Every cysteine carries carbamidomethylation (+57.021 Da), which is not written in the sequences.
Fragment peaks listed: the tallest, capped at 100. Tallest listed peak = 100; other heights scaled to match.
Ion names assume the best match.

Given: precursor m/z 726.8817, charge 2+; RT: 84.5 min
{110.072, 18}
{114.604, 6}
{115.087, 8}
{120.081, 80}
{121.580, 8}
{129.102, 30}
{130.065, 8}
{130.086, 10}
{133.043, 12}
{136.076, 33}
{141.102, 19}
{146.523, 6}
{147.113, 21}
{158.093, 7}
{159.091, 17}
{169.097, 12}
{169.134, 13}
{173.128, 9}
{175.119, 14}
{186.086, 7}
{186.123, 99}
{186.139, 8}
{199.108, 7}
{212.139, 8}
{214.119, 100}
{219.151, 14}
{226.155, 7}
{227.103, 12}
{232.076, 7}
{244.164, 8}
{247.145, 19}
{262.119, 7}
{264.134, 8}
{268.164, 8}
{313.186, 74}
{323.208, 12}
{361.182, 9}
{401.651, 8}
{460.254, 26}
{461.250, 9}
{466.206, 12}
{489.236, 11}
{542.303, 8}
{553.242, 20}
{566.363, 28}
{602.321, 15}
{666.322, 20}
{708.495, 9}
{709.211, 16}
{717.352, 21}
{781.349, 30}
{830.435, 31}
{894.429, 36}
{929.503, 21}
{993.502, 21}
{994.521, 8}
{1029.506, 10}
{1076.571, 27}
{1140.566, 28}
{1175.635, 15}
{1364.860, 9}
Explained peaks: y(1) +R (175.12), y(4) +GSM[Oxidation] (466.21), y(5) +S (553.24), y(6) +I (666.32), y(7) +D (781.35), y(8) +I (894.43), y(9) +V (993.50), y(10) +F (1140.57), b(2) +NV (214.12), b(3) +V (313.19), b(4) +F (460.25), y(1)-17 (158.09), y(6)-64 (602.32), y(7)-64 (717.35), y(8)-64 (830.44), y(9)-64 (929.50), y(10)-64 (1076.57), y(11)-64 (1175.64), b(5)-17 (542.30), a(2) (186.12), int. VF-28 (219.15), int. VF (247.15), F immonium (120.08)
Sequence: NVVFVIDISGSM[Oxidation]R (0.99)
Molecular formula: C63H105N17O20S | Species: Homo sapiens | Residues the ladder does not order: N1-V2, G10-M12

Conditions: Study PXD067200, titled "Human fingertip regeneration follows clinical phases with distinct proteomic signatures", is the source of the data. This sample is of Homo sapiens origin. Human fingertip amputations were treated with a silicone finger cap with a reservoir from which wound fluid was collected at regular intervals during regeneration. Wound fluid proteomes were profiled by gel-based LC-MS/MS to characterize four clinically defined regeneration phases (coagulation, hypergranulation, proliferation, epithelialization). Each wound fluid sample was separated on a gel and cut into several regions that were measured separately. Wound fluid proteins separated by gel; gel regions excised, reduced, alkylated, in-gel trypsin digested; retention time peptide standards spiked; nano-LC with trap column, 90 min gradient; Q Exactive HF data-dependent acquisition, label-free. Sample details: material: wound fluid; clinical group: fingertip amputation wound; treatment: silicone finger cap. Protease for the digest: trypsin. The data come from Q Exactive HF.